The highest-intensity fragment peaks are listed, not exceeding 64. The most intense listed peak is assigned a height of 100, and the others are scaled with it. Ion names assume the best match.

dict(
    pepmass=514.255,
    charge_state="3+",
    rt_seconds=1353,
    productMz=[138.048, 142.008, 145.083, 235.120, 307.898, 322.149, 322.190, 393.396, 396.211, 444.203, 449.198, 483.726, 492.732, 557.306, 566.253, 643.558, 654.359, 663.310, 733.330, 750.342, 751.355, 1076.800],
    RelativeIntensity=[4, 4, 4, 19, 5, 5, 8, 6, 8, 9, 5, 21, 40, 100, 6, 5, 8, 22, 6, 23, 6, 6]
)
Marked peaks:
- y2, 322.190
- y4, 566.253
- y5, 663.310
- y6, 750.342
- y7++, 444.203
- y8++, 492.732
- b5, 557.306
- b6, 654.359
- b7++, 396.211
- y6-NH3, 733.330
- y8-H2O++, 483.726
- int. PH, 235.120
- int. PHS, 322.149
Sequences that fit:
1) RLATDPHSPN[+0.9840]EFR - 0.95
Mods: deamidation on N10
Chemical formula: C66H101N21O22
Calculated mass: 1539.7430 Da
Backbone bonds with an ion: 6 of 12
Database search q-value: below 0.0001
Organism: Ferrimicrobium acidiphilum

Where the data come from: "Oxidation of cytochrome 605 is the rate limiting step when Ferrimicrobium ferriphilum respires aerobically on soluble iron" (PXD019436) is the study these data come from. Taxonomy: Ferrimicrobium acidiphilum DSM 19497. The sample was digested using trypsin. Spectra from Orbitrap Fusion, fragmentation method HCD.